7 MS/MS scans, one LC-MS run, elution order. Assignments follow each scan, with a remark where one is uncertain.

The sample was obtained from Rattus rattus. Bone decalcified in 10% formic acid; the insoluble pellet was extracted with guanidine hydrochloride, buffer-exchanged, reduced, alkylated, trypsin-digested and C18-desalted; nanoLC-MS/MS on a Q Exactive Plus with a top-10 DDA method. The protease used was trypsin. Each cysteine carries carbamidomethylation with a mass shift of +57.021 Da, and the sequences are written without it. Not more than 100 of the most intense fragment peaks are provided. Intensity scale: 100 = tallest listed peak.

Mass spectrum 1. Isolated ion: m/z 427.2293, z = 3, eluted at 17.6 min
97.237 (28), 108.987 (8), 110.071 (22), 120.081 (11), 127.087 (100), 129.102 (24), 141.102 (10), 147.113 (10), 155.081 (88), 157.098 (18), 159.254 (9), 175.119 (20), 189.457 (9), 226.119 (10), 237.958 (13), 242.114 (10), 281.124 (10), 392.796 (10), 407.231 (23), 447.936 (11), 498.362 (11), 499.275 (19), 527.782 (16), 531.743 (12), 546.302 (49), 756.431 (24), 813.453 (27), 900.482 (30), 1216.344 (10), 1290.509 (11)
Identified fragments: 175.119 [y1 +R]; 546.302 [y5]; 756.431 [y7 +PI]; 813.453 [y8 +G]; 407.231 [y8^2]; 900.482 [y9 +S]; 499.275 [y10^2 +P]; 527.782 [y11^2 +G]; 155.081 [b2 +GP]; 226.119 [b3 +A]; 127.087 [a2]; 242.114 [internal-GPS]
Putative IDs:
1. GPAGPSGPIGKD[Methyl]GR (prob. 50%)
2. GPAGPSGPIGK[Methyl]DGR (prob. 35%)
Observed mass: 1278.666 Da

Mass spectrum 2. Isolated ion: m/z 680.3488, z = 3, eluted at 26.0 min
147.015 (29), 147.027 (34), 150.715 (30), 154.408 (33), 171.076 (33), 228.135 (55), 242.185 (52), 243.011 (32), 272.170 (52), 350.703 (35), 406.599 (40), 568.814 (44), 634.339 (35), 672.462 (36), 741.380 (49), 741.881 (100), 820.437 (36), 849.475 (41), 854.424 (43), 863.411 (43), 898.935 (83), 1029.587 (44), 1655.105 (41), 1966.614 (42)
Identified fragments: 272.170 [y2 +PR]; 568.814 [y9^2]; 741.380 [y12^2 +SEE]; 863.411 [y14^2 +ED]; 898.935 [y15^2 +A]; 242.185 [b2 +IK]; 849.475 [y6-NH3]; 741.881 [y12^2 iso1]
Putative IDs:
1. IKAEDSEENGVFKYRPR selected as M+1 (prob. 90%)
Mods: none
Theoretical neutral mass: 2037.0280 Da
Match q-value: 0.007
Observed mass: 2038.025 Da (M+1 peak)

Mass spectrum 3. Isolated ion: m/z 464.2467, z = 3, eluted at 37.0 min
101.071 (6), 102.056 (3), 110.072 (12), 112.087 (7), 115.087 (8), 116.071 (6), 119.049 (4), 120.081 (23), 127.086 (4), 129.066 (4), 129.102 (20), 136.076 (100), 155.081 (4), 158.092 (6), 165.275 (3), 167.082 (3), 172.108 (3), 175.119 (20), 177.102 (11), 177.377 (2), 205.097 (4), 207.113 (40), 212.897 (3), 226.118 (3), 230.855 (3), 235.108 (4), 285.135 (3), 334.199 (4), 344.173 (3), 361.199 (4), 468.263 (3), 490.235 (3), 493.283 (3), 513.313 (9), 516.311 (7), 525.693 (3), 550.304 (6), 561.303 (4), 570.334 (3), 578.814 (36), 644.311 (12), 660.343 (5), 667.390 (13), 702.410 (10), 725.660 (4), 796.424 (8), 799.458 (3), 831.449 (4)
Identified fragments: none made
Putative IDs: no reliable match
Observed mass: 1389.718 Da

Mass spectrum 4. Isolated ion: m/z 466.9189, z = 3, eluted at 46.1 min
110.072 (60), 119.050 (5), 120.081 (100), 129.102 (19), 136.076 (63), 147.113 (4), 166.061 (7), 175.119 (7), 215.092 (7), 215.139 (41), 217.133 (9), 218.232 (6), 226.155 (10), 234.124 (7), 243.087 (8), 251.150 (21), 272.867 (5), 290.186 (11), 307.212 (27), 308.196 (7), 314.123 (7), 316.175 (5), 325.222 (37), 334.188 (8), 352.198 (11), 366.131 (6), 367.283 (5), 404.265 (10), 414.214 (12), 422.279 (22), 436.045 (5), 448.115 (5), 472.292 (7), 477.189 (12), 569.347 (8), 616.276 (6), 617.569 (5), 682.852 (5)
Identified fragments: 215.139 [y2 +PV]; 352.198 [y3 +H]; 226.155 [b2 +KP]; 325.222 [b3 +V]; 422.279 [b4 +P]; 569.347 [b5 +F]; 334.188 [y3-H2O]; 307.212 [b3-H2O]; 308.196 [b3-NH3]; 404.265 [b4-H2O]; 251.150 [internal-IH]; 366.131 [internal-SDY]; 414.214 [internal-YIH]; 110.072 [H immonium]; 120.081 [F immonium]; 136.076 [Y immonium]
Putative IDs:
1. KPVPFSDYIHPV (prob. 99%)
Mods: none
Theoretical neutral mass: 1397.7343 Da
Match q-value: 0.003
Observed mass: 1397.735 Da

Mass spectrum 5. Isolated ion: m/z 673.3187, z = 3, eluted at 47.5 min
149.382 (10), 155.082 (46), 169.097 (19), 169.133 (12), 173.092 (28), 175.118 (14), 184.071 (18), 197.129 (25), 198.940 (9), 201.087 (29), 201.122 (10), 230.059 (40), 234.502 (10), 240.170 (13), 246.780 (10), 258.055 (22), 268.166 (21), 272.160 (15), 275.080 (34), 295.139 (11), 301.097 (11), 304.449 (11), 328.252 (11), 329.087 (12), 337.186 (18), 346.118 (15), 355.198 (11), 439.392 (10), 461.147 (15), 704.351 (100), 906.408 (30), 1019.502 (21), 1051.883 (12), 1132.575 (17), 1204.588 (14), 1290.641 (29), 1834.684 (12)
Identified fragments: 704.351 [y6]; 906.408 [y8 +SD]; 1019.502 [y9 +L]; 1132.575 [y10 +L]; 1290.641 [y12 +SA]; 275.080 [b2 +CN]; 346.118 [b3 +A]; 461.147 [b4 +D]; 258.055 [b2-NH3]; 329.087 [b3-NH3]; 268.166 [internal-PGL]; 272.160 [internal-LSA]; 355.198 [internal-PGLS]
Putative IDs:
1. CNADPGLSALLSDHRGATY (prob. 90%)
Mods: only the fixed ones
Theoretical neutral mass: 2016.9323 Da
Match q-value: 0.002
Observed mass: 2016.934 Da

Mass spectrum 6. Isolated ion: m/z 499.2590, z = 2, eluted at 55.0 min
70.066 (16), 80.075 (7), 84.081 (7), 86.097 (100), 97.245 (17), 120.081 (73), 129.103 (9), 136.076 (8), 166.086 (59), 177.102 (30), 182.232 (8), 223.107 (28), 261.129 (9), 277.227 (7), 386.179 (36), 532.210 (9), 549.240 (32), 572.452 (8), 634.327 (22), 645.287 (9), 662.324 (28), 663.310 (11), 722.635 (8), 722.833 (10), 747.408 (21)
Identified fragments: 166.086 [y1 +F]; 223.107 [y2 +G]; 386.179 [b3 +RND]; 549.240 [b4 +Y]; 662.324 [b5 +L]; 532.210 [b4-NH3]; 634.327 [a5]; 86.097 [L/I immonium]; 120.081 [F immonium]; 136.076 [Y immonium]
Putative IDs:
1. RNDYLLGF (prob. 99%)
Mods: none
Theoretical neutral mass: 996.5029 Da
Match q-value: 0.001
Observed mass: 996.503 Da

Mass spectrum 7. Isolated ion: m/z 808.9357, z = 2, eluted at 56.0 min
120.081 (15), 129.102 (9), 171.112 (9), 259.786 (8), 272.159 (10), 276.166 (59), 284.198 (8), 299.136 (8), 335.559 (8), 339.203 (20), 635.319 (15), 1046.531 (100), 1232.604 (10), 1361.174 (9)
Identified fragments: 276.166 [y2 +TR]; 635.319 [y5 +PFD]; 1046.531 [y9]; 1232.604 [y11 +SV]; 171.112 [b2 +LG]; 284.198 [b3 +L]; 272.159 [internal-GLT]; 299.136 [internal-PSN]; 120.081 [F immonium]
Putative IDs:
1. LGLTSVPSNIPFDTR (prob. 90%)
Mods: none
Theoretical neutral mass: 1615.8570 Da
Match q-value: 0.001
Observed mass: 1615.857 Da